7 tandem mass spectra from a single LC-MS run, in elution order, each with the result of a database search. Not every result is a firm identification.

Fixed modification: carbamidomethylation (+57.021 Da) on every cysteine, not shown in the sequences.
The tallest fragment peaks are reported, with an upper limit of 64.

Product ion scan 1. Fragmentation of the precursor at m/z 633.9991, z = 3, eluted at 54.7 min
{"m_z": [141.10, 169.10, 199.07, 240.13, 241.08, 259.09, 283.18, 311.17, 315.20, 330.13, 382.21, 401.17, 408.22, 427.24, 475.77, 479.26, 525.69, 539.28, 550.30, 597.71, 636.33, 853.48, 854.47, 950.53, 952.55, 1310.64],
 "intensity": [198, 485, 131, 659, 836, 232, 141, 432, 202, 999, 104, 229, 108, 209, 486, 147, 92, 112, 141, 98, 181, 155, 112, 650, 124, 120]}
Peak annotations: 141.10 [internal AP-CO] | 169.10 [internal AP] | 240.13 [internal AAP] | 241.08 [b2-H2O] | 259.09 [b2] | 311.17 [internal AAPA] | 315.20 [y3] | 330.13 [b3] | 401.17 [b4] | 408.22 [internal PAAPA] | 427.24 [y8++] | 475.77 [y9++] | 479.26 [internal PAAPAA] | 539.28 [internal PAEK[+42.0106]A] | 636.33 [internal PPAEK[+42.0106]A] | 853.48 [y8] | 950.53 [y9]
Leading candidate: [+42.0106]-SEAAPAAPAAAPPAEK[+42.0106]APAK
Match probability: 0.75
Other possibilities: [+42.0106]-SEAAPAAPAAAPPAEKAPAK[+42.0106] (confidence 0.10)

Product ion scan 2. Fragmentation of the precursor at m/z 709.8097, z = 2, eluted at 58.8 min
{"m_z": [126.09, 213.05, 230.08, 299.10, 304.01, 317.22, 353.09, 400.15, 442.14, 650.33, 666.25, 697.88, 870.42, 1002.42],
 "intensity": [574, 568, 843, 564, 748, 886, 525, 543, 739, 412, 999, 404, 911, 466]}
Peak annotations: 126.09 [immonium K(ac)-NH3] | 213.05 [b2-NH3] | 230.08 [b2] | 299.10 [b3-H2O] | 317.22 [y2] | 400.15 [b4-H2O] | 650.33 [y5] | 870.42 [y7]
Leading candidate: DNSTMGYMMAK[+42.0106]K
Match probability: 0.65
Other possibilities: DNSTMGYMMAKK[+42.0106] (confidence 0.25)

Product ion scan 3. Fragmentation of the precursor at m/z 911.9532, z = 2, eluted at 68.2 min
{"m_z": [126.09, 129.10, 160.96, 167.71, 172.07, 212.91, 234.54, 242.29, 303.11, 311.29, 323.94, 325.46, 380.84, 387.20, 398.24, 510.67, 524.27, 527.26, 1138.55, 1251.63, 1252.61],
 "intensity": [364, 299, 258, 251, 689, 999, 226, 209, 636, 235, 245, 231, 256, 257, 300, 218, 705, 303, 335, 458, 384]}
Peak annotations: 126.09 [immonium K(ac)-NH3] | 129.10 [y1-H2O] | 172.07 [b2] | 303.11 [b3] | 524.27 [y4] | 1138.55 [y10] | 1251.63 [y11]
Leading candidate: GNMVK[+42.0106]LNDGSQITFEK
Match probability: 0.90
Other possibilities: none
Molecular formula: C78H127N21O27S
Share of listed intensity explained: 44%
Bonds covered: 5 of 15

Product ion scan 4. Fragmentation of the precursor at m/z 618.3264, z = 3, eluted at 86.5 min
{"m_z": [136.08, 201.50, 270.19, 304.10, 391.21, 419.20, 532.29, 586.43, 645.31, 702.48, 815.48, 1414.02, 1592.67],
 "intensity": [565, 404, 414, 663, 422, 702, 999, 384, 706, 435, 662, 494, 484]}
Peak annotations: 136.08 [immonium Y] | 391.21 [a4] | 419.20 [b4] | 532.29 [b5] | 645.31 [y6] | 815.48 [b7]
Leading candidate: [-17.0265]-QHGIILK[+42.0106]MVYPQADSK
Match probability: 0.85
Other possibilities: none
Molecular formula: C84H133N21O24S
Share of listed intensity explained: 55%
Bonds covered: 4 of 15

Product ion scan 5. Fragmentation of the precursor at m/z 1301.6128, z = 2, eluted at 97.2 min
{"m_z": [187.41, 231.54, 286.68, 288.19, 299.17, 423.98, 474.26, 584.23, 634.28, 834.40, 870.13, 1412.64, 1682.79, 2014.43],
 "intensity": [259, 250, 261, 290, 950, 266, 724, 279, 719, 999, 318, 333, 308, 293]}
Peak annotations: 299.17 [b3] | 474.26 [y4] | 634.28 [y5] | 834.40 [y7]
Leading candidate: AGK[+42.0106]YEQAIQCYTEAISLCPTEK
Match probability: 0.60
Other possibilities: none

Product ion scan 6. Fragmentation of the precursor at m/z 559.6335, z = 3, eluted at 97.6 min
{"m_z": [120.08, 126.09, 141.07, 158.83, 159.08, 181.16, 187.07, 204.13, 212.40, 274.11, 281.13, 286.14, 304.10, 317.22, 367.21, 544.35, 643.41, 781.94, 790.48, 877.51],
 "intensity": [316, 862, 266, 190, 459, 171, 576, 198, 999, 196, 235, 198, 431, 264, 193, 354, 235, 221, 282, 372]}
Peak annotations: 120.08 [immonium F] | 126.09 [immonium K(ac)-NH3] | 159.08 [a2] | 187.07 [b2] | 204.13 [y2] | 286.14 [b3] | 317.22 [y3] | 544.35 [y5] | 643.41 [y6] | 790.48 [y7] | 877.51 [y8]
Leading candidate: GEVASDAK[+42.0106]SFVLNLGK
Match probability: 0.99
Other possibilities: none
Molecular formula: C74H121N19O25
Share of listed intensity explained: 59%
Bonds covered: 8 of 15

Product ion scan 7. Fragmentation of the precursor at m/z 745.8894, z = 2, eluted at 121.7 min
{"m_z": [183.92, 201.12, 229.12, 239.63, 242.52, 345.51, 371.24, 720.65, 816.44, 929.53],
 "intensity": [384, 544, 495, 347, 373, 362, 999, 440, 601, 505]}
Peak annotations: 201.12 [a2] | 229.12 [b2] | 371.24 [y3] | 816.44 [y7] | 929.53 [y8]
Leading candidate: DLMTTLSNMLPVR
Match probability: 0.90
Other possibilities: none
Molecular formula: C63H111N17O20S2
Share of listed intensity explained: 62%
Bonds covered: 4 of 12

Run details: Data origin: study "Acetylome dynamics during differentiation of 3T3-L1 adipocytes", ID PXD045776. Origin (species): Mus musculus. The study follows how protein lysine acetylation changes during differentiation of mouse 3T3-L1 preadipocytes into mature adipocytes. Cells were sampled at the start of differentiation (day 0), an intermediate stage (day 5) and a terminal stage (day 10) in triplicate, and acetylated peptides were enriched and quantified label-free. Conditions of this sample: strain: 3T3-L1; material: differentiating adipocyte cells; extract: acetyl-lysine peptide immunoaffinity enrichment. Enzyme: trypsin. Data were collected on Q Exactive HF.